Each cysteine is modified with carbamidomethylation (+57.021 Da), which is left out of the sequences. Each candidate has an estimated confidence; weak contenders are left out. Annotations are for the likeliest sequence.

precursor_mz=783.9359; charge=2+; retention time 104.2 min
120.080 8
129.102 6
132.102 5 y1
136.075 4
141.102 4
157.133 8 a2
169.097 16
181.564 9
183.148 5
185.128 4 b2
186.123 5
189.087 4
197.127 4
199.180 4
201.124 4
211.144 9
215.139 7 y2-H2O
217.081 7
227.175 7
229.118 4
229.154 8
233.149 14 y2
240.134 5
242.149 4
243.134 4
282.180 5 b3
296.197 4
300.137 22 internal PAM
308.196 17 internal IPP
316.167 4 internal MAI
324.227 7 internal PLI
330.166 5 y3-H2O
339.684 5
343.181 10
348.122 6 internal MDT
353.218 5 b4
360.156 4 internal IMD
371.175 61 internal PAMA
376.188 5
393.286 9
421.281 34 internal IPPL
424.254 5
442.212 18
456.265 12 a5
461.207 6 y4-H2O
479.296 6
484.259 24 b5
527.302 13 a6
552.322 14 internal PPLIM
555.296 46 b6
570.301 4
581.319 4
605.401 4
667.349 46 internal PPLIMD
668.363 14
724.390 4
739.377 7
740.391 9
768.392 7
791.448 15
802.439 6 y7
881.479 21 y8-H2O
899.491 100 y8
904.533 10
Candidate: AIPAMAIPPLIMDTL [0.99]
Mods: none | Chemical formula: C72H123N15O19S2 | Monoisotopic mass: 1565.8561 Da | Precursor mass error: +0.7 ppm | Cleavages seen: 9 of 14 | Observed mass: 1565.857 Da | Residues whose order the peaks leave open: A1-I2, P9-D13

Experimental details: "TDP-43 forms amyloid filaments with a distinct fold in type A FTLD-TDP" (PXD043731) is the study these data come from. Source species: Homo sapiens. Protease used: chymotrypsin. The mass spectrometer used was Orbitrap Eclipse, with HCD as the fragmentation method.